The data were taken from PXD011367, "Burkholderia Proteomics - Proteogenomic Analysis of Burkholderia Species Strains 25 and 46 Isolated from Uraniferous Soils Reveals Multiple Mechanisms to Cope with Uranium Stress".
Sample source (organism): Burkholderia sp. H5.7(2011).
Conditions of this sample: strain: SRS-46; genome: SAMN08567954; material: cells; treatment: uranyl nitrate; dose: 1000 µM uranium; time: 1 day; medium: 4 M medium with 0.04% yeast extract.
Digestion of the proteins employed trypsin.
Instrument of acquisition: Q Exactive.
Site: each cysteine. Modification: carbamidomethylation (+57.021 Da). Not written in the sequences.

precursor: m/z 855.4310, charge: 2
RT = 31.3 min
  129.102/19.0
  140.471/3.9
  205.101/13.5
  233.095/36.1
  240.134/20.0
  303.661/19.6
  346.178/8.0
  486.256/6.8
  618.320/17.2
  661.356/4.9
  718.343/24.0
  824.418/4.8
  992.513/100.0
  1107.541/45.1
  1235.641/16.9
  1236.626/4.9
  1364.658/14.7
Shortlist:
- TMIEKDPAYSQVTAR	99%
Modifications: none; Elemental formula: C73H120N20O25S; Calculated monoisotopic mass: 1708.8454 Da; Error: +1.2 ppm; Bond coverage: 7 of 14; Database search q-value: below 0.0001; Observed mass: 1708.847 Da
Annotated peaks:
992.51	y9
1107.54	y10
233.10	b2
718.34	b6
618.32	y11^2
1235.64	y11
1364.66	y12
205.10	a2
346.18	b3
486.26	int IEKD
661.36	y6
824.42	y7